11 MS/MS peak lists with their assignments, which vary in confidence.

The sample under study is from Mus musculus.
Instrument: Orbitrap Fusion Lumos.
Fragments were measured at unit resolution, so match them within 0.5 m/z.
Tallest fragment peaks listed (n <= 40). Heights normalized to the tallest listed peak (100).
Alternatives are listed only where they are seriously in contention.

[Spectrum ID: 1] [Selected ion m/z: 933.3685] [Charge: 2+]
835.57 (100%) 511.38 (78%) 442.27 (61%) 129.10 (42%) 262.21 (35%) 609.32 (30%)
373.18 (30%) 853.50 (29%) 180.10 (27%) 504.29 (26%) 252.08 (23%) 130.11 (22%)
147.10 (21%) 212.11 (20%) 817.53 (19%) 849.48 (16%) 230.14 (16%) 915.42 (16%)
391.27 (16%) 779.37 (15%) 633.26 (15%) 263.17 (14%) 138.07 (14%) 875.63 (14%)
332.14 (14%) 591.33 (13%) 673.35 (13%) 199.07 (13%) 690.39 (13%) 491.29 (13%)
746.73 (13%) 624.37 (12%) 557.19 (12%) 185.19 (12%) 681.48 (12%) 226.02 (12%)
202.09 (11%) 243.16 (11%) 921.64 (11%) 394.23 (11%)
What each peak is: {"147.10": "y1", "262.21": "y2", "391.27": "y3", "504.29": "y4", "633.26": "y5", "849.48": "y7", "230.14": "b2", "129.10": "y1-H2O", "373.18": "y3-H2O", "212.11": "b2-H2O", "690.39": "b6-H3PO4", "202.09": "a2"}
Best candidate: KTS[+79.9663]FDENDSEELEDK
Conf.: very likely
Other possibilities: KT[+79.9663]SFDENDSEELEDK (long shot)
The fragments leave the site open.
Stretches of unproven order: K1-T2, S3-D8, S9-E10

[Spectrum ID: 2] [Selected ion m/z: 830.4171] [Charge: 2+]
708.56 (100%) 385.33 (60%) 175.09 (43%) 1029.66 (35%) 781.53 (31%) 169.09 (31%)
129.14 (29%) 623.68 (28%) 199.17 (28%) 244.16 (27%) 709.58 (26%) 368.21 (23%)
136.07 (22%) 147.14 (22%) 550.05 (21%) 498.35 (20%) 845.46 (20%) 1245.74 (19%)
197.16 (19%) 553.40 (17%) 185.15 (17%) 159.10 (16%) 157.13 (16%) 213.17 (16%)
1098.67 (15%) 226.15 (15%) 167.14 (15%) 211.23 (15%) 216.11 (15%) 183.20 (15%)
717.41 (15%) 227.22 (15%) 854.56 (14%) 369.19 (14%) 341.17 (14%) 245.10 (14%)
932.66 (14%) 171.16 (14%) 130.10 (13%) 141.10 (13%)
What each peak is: {"175.09": "y1", "385.33": "y3", "498.35": "y4", "708.56": "y6", "845.46": "y7", "932.66": "y8", "1029.66": "y9", "129.14": "b2", "216.11": "b3", "157.13": "y1-H2O", "368.21": "y3-NH3", "1098.67": "y10-H3PO4", "550.05": "y10-H3PO4²⁺", "1245.74": "y11-H3PO4", "623.68": "y11-H3PO4²⁺", "854.56": "b9-H3PO4", "717.41": "b8-H3PO4 or y13-H3PO4²⁺", "781.53": "prec-H3PO4²⁺", "709.58": "y6 M+1"}
Best candidate: GASTFS[+79.9663]PSHPLLPLR
Conf.: near certain
Stretches of unproven order: G1-A2, T4-S6, P10-L11, P13-L14

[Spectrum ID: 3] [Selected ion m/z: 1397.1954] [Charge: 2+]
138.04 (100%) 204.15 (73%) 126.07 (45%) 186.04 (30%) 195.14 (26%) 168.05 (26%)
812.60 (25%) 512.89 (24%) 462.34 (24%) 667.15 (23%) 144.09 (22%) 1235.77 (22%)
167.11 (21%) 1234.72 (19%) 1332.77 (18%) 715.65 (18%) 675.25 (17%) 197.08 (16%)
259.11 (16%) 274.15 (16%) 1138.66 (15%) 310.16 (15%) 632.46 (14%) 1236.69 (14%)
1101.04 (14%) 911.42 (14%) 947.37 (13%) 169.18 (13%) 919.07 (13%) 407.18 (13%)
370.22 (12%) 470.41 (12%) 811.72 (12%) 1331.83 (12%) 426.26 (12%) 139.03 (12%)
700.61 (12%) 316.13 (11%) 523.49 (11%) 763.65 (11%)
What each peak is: nothing assigned
Best candidate: no confident match

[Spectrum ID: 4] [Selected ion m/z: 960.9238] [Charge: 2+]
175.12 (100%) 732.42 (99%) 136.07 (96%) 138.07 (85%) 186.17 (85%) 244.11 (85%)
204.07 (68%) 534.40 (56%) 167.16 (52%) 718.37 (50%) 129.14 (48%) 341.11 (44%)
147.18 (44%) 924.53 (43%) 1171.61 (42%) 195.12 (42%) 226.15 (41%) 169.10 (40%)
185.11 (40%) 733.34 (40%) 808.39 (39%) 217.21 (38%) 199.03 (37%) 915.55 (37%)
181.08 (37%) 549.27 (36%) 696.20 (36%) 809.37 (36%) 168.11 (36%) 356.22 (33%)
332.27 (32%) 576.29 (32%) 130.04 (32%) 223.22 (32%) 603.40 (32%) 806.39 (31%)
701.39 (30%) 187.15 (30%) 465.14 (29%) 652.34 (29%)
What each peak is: nothing assigned
Best candidate: no peptide assigned

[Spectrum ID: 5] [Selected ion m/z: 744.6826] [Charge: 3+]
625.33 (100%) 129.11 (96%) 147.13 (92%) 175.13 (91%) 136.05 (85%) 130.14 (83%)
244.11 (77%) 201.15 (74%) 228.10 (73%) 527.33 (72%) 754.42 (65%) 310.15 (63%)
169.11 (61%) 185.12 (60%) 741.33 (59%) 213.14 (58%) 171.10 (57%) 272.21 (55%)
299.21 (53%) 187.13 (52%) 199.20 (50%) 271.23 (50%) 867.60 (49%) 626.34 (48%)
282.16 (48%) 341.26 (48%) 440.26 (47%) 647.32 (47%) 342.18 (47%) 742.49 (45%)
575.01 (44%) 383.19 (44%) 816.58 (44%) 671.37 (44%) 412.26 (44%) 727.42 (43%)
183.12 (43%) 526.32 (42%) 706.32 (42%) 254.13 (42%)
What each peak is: nothing assigned
Best candidate: no peptide assigned

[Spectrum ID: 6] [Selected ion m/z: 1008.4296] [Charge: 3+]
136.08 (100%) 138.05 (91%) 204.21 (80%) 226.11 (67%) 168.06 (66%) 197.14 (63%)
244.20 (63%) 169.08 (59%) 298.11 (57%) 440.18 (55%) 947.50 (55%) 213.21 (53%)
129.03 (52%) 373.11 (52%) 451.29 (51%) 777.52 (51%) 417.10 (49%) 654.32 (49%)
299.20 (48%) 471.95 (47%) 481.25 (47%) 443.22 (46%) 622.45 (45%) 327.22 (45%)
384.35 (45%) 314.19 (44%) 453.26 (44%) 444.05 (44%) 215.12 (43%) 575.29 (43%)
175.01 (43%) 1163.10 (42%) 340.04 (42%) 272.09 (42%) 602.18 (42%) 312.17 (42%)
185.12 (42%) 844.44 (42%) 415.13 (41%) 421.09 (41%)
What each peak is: nothing assigned
Best candidate: unidentified

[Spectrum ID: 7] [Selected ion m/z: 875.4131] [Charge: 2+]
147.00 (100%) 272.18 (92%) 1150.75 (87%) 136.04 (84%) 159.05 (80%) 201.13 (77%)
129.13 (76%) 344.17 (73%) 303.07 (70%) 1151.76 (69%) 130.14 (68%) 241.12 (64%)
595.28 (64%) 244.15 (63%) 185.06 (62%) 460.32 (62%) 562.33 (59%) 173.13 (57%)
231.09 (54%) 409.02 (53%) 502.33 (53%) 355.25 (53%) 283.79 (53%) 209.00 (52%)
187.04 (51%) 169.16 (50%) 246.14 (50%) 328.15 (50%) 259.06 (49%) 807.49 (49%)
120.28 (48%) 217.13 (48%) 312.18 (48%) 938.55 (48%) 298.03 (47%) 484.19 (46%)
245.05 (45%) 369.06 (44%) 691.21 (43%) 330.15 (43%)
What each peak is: nothing assigned
Best candidate: no peptide assigned

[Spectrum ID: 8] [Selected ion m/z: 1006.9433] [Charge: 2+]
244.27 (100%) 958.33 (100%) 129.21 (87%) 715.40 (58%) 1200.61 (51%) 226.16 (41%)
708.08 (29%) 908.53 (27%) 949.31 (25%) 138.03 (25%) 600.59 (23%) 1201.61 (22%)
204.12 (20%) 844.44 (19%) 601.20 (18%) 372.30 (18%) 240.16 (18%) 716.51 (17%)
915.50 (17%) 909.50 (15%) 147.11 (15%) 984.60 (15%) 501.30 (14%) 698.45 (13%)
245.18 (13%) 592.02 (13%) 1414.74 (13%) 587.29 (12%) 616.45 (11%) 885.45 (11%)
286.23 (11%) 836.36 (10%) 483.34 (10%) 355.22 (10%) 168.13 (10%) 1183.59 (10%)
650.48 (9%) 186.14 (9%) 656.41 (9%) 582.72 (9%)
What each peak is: {"147.11": "y1", "244.27": "y2", "372.30": "y3", "501.30": "y4", "616.45": "y5", "286.23": "b2", "844.44": "b7", "915.50": "b8", "1183.59": "b10", "226.16": "y2-H2O", "355.22": "y3-NH3", "483.34": "y4-H2O", "984.60": "b9-H3PO4", "1414.74": "b13-H3PO4", "708.08": "b13-H3PO4²⁺", "129.21": "a1", "698.45": "y6-NH3 or b6-NH3", "715.40": "b6 or y6", "1200.61": "y11-H3PO4 or b11-H3PO4", "958.33": "prec-H3PO4²⁺"}
Best candidate: REGKEDEAS[+79.9663]TDVDEKPK
Conf.: toss-up
Other possibilities: REGKEDEAST[+79.9663]DVDEKPK (toss-up)
The fragments leave the site open.

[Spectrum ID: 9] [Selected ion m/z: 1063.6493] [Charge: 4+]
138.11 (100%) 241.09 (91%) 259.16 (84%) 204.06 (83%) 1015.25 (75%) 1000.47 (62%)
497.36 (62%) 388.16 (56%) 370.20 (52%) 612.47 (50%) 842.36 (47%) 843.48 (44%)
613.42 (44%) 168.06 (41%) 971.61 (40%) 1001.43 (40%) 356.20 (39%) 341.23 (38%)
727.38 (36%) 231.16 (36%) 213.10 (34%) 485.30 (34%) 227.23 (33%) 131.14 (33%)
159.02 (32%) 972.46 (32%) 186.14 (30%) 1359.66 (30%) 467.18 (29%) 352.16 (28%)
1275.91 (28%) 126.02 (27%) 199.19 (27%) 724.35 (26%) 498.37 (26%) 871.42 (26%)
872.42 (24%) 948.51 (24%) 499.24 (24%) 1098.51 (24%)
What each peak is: nothing assigned
Best candidate: no confident match

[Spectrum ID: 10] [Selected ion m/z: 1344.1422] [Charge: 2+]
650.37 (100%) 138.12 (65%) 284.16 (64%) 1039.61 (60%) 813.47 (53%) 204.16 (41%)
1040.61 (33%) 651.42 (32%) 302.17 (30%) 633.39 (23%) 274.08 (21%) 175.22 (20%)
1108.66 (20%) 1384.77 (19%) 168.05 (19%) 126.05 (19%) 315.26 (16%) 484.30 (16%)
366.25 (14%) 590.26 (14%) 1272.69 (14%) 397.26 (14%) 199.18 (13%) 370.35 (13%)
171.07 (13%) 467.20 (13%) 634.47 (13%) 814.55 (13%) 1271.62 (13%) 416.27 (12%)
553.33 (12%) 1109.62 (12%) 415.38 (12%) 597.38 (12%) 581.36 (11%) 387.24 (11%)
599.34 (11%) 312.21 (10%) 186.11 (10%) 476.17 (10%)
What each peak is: nothing assigned
Best candidate: unknown

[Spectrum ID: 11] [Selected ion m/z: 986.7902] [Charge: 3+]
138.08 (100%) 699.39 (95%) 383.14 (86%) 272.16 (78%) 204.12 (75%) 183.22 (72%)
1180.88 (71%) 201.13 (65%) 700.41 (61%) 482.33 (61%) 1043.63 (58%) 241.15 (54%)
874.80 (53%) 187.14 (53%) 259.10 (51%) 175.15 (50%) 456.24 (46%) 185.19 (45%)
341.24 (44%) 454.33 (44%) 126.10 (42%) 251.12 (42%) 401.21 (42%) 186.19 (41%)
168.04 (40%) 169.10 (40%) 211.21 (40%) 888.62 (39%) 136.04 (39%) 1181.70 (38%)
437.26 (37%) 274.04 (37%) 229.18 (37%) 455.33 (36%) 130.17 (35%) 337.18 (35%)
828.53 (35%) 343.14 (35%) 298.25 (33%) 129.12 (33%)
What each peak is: nothing assigned
Best candidate: no reliable match